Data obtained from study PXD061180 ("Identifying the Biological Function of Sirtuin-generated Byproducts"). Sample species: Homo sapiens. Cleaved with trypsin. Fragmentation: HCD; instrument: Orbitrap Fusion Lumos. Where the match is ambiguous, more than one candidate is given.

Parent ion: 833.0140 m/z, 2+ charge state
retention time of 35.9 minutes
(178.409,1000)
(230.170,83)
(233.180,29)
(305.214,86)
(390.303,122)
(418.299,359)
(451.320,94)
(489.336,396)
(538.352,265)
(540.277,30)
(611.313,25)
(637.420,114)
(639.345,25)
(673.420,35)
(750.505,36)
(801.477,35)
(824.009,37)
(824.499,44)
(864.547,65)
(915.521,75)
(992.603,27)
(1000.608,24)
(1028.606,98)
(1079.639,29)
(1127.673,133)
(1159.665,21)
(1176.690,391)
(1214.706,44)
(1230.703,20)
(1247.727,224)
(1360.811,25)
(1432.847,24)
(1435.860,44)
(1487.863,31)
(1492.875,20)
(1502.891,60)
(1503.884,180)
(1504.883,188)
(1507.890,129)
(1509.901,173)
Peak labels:
tag ion	305.214
a1	390.303
b1	418.299
y1	451.320
b2	489.336
y2	538.352
internal PSQNL	540.277
y3	637.420
internal PSQNLV	639.345
b4	673.420
y4	750.505
b5	801.477
precursor-H2O 2+	824.009
precursor-NH3 2+	824.499
y5	864.547
b6	915.521
y6	992.603
a7	1000.608
b7	1028.606
y7	1079.639
b8	1127.673
y8-NH3	1159.665
y8	1176.690
b9	1214.706
y9-NH3	1230.703
y9	1247.727
Candidates:
  (+304.21)-IAPSQNLVSK(+304.21), probability 99%
Precursor error: +1.0 ppm
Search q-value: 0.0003
Observed mass: 1664.013 Da
Peptide ends: one end was not made by the enzyme
Stretches of unproven order: none